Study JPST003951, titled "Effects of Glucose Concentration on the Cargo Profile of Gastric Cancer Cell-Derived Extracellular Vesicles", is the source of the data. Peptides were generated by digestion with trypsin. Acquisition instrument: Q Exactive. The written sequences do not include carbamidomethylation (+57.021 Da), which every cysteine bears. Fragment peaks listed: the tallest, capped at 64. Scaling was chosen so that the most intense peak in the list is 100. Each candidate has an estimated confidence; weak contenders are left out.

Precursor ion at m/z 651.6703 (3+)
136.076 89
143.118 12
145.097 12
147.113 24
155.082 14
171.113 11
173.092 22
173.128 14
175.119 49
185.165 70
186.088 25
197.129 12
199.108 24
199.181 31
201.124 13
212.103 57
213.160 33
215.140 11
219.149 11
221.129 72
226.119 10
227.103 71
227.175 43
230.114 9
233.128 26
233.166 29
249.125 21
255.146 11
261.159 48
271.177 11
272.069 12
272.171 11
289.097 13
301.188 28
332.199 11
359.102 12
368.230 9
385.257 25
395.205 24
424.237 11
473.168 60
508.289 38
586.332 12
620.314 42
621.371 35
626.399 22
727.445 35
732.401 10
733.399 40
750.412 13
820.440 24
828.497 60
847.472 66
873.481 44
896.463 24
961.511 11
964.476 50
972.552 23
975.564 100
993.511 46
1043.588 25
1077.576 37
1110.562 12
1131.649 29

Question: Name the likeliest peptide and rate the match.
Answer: VIFTCQATANPEILGYR
Reliability: 99%
Close rivals: nothing close

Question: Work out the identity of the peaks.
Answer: imm. Y (136.076), y1 (175.119), a2 (185.165), b2 (213.160), y3 (395.205), y7++ (424.237), y4 (508.289), y5 (621.371), y6-H2O (732.401), y6 (750.412), y7 (847.472), y8 (961.511)